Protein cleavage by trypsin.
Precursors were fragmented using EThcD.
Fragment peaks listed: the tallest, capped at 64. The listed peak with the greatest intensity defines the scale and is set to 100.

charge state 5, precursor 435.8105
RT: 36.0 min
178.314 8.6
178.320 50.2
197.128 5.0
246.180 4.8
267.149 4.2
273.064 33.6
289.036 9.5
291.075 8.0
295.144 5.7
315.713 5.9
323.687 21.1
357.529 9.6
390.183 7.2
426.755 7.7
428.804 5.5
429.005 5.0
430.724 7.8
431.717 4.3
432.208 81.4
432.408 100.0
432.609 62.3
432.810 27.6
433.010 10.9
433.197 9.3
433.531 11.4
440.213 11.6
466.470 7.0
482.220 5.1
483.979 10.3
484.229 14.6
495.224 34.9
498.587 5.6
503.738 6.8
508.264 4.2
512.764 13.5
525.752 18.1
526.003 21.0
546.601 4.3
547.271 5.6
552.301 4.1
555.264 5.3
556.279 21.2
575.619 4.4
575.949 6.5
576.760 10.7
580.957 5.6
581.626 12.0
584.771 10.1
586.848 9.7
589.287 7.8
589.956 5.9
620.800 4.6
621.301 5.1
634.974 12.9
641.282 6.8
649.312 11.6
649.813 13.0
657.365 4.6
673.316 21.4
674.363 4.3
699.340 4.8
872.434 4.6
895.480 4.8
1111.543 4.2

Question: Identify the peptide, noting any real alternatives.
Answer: ELAHQIWESEGKPDGAHDR [confident]

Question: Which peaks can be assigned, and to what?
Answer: 432.408 (p-NH3^5), 432.208 (p-H2O^5), 432.609 (p-NH3^5 isotope), 495.224 (y13+++), 432.810 (p-NH3^5 2nd isotope), 673.316 (c18+++), 556.279 (c9++), 512.764 (c8++), 649.813 (c11++ isotope), 634.974 (c17+++), 649.312 (c11++), 440.213 (z8++), 433.531 (y12+++ isotope), 433.010 (p-NH3^5 3rd isotope), 576.760 (z11++), 584.771 (y11++), 433.197 (y12+++), 430.724 (b7-H2O++), 589.287 (c16+++), 390.183 (y11+++), 641.282 (z12++), 555.264 (y5), 621.301 (c10++ isotope), 482.220 (z4), 895.480 (c7), 620.800 (c10++), 546.601 (c14+++), 674.363 (b6-H2O), 508.264 (c13+++), 1111.543 (c9)

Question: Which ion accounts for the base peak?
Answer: Ion p-NH3^5 is the peak at m/z 432.408: the whole peptide after loss of ammonia.

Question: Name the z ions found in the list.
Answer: z4, z8, z11 and z12.